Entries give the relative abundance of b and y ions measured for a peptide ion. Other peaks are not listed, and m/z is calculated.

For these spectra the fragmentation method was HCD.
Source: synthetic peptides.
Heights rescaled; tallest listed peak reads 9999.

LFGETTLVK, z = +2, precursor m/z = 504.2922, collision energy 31
147.113/812 <y1>
246.181/623 <y2>
261.160/1388 <b2>
318.181/150 <b3>
359.265/429 <y3>
447.750/169 <y8^2>
460.313/168 <y4>
561.361/742 <y5>
649.319/219 <b6>
690.403/548 <y6>
747.425/9999 <y7>
894.493/3535 <y8>

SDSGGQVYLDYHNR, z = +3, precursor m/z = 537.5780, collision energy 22
175.119/64 <y1>
203.066/3154 <b2>
213.614/17 <y3^2>
289.162/177 <y2>
290.098/506 <b3>
295.146/271 <y4^2>
347.120/77 <b4>
352.659/120 <y5^2>
404.141/58 <b5>
409.201/213 <y6^2>
426.221/248 <y3>
490.733/934 <y7^2>
540.267/1263 <y8^2>
589.284/303 <y4>
604.296/516 <y9^2>
631.268/138 <b7>
632.807/1506 <y10^2>
661.318/3108 <y11^2>
704.311/615 <y5>
704.834/9999 <y12^2>
762.347/844 <y13^2>
794.332/29 <b8>
817.395/449 <y6>
980.458/612 <y7>
1022.443/25 <b10>
1079.527/194 <y8>

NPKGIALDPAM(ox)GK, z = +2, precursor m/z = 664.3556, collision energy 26
147.113/837 <y1>
204.134/840 <y2>
212.103/698 <b2>
340.198/1799 <b3>
351.170/636 <y3>
397.219/1030 <b4>
510.303/1590 <b5>
519.260/9999 <y5>
558.808/9516 <y11^2>
581.341/922 <b6>
591.303/186 <b12^2>
607.334/3444 <y12^2>
634.286/1501 <y6>
694.425/993 <b7>
747.371/1009 <y7>
809.452/5585 <b8>
818.408/2505 <y8>
931.492/1016 <y9>
977.541/388 <b10>
988.513/4814 <y10>
1116.608/707 <y11>
1124.577/334 <b11>
1181.598/203 <b12>

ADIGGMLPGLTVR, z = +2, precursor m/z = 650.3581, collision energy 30
175.119/369 <y1>
187.071/398 <b2>
274.187/134 <y2>
300.155/246 <b3>
321.700/278 <y6^2>
357.177/265 <b4>
375.235/364 <y3>
378.242/116 <y7^2>
414.198/329 <b5>
488.319/122 <y4>
545.239/1211 <b6>
545.341/449 <y5>
642.393/9999 <y6>
658.323/462 <b7>
755.477/2580 <y7>
886.518/876 <y8>
925.481/41 <b10>
943.539/2029 <y9>
1000.561/4746 <y10>
1113.645/236 <y11>

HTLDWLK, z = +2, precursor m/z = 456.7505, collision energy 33
147.113/9999 <y1>
239.114/4021 <b2>
260.197/2768 <y2>
352.198/380 <b3>
446.276/2551 <y3>
467.225/4570 <b4>
561.303/698 <y4>
653.304/3147 <b5>
674.387/1788 <y5>
766.388/1339 <b6>
775.435/3701 <y6>

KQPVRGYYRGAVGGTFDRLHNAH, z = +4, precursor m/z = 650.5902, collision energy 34
156.077/9999 <y1>
227.114/670 <y2>
257.161/227 <b2>
341.157/457 <y3>
374.204/307 <y6^2>
478.216/195 <y4>
505.252/109 <y8^2>
574.820/191 <b9^2>
618.320/157 <b17^3>
645.319/365 <y17^3>
662.331/195 <y12^2>
670.354/558 <b18^3>
726.361/340 <y14^2>
749.382/168 <y20^3>
753.735/1256 <b20^3>
781.733/339 <y21^3>
791.749/2033 <b21^3>
815.428/2189 <b22^3>
824.419/390 <y22^3>
926.976/741 <b17^2>

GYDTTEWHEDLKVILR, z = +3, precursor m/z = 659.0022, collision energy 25
221.092/1809 <b2>
314.729/150 <y5^2>
336.119/1531 <b3>
371.271/2751 <y6^2>
401.287/363 <y3>
428.784/121 <y7^2>
437.167/601 <b4>
493.306/485 <y8^2>
500.355/1007 <y4>
561.835/992 <y9^2>
628.450/156 <y5>
654.875/2270 <y10^2>
719.396/1970 <y11^2>
769.920/3420 <y12^2>
820.444/3781 <y13^2>
877.957/9999 <y14^2>
985.604/169 <y8>
1122.663/181 <y9>
1234.465/956 <b10>

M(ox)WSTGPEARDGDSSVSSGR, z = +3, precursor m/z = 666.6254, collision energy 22
334.122/2588 <b2>
406.204/240 <y4>
421.154/818 <b3>
505.273/98 <y5>
516.732/91 <b9^2>
522.202/225 <b4>
561.760/206 <y11^2>
579.223/109 <b5>
592.305/106 <y6>
597.279/842 <y12^2>
660.270/642 <b12^2>
679.337/408 <y7>
703.786/76 <b13^2>
710.327/2093 <y14^2>
738.837/3471 <y15^2>
747.302/81 <b14^2>
789.361/4753 <y16^2>
796.836/74 <b15^2>
805.319/192 <b7>
832.877/9999 <y17^2>
851.385/81 <y9>
925.917/1172 <y18^2>

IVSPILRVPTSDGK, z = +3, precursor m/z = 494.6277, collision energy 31
147.113/281 <y1>
204.134/1659 <y2>
213.160/1609 <b2>
300.192/251 <b3>
302.650/40 <y6^2>
319.161/197 <y3>
406.193/243 <y4>
430.235/38 <y8^2>
486.777/356 <y9^2>
507.241/107 <y5>
543.319/511 <y10^2>
591.846/3142 <y11^2>
604.294/656 <y6>
635.362/9999 <y12^2>
684.896/1662 <y13^2>
703.362/120 <y7>
859.463/165 <y8>
972.547/362 <y9>
1085.631/222 <y10>
1182.684/116 <y11>
1269.716/37 <y12>

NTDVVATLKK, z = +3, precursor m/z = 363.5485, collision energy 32
147.113/9384 <y1>
216.098/2490 <b2>
245.173/867 <y4^2>
275.208/5610 <y2>
280.692/1698 <y5^2>
330.226/2186 <y6^2>
331.125/1492 <b3>
379.760/895 <y7^2>
388.292/3488 <y3>
430.193/541 <b4>
489.340/4841 <y4>
560.377/9999 <y5>
659.445/4633 <y6>

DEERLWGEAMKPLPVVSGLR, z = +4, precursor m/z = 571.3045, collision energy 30
175.119/1335 <y1>
245.077/945 <b2>
266.166/869 <y5^2>
345.224/2148 <y3>
364.227/414 <y7^2>
432.257/9999 <y4>
530.221/795 <b4>
531.325/8446 <y5>
630.393/1395 <y6>
643.305/1514 <b5>
680.047/638 <y18^3>
721.840/835 <b12^2>
727.413/1854 <y14^2>
778.382/4284 <b13^2>
829.384/2086 <b6>
876.443/2893 <b15^2>
937.583/1544 <y9>
1015.448/662 <b8>
1086.485/685 <b9>
1217.526/942 <b10>

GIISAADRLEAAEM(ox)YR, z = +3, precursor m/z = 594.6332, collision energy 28
171.113/872 <b2>
175.119/52 <y1>
284.197/428 <b3>
307.634/12 <y4^2>
338.182/45 <y2>
343.152/44 <y5^2>
371.229/186 <b4>
378.671/55 <y6^2>
392.719/18 <b8^2>
442.266/49 <b5>
485.218/109 <y3>
513.303/19 <b6>
513.783/35 <b10^2>
549.301/15 <b11^2>
577.785/339 <y9^2>
614.260/164 <y4>
635.298/414 <y10^2>
670.817/1915 <y11^2>
685.297/208 <y5>
706.335/2934 <y12^2>
722.859/11 <b14^2>
749.851/9999 <y13^2>
756.334/378 <y6>
784.431/76 <b8>
806.393/4487 <y14^2>
885.377/97 <y7>
897.515/16 <b9>
998.461/48 <y8>
1026.558/58 <b10>
1097.595/43 <b11>

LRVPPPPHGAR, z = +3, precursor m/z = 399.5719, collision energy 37
175.119/5019 <y1>
185.134/561 <b3^2>
233.660/2350 <b4^2>
246.156/397 <y2>
270.192/2114 <b2>
282.187/693 <b5^2>
303.178/1133 <y3>
330.713/177 <b6^2>
369.261/9999 <b3>
440.236/1421 <y4>
466.314/923 <b4>
537.289/3381 <y5>
634.342/952 <y6>
731.395/252 <y7>